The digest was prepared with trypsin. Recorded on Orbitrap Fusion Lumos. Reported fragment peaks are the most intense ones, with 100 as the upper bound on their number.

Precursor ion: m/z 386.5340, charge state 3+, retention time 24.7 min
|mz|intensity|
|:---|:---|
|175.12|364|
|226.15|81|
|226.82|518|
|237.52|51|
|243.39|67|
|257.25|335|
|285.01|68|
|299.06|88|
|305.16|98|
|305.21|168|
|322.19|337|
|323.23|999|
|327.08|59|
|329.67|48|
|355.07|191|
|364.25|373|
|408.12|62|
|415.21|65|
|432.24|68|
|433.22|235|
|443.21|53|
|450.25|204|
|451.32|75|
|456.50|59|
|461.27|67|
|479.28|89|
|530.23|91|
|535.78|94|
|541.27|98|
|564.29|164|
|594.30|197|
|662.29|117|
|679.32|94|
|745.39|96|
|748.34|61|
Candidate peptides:
1. (+304.21)-SSDNQFR | very high, 99%
Molecular formula: C42[13C]7H77N13[15N]2O17
Monoisotopic mass: 1156.5797 Da
Precursor mass error: +0.4 ppm
Intensity explained: 45%
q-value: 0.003
Neutral mass: 1156.580 Da
Order taken from the database: S1-S2
Assigned peaks: a1 364.25, y1 175.12, y2 322.19, y3-NH3 433.22, y3 450.25, b3 594.30, intact tag 305.21, y4 564.29, y5-NH3 662.29, y2-NH3 305.16, y5 679.32, b2 479.28, y3-H2O 432.24, b2-H2O 461.27, y6-H2O 748.34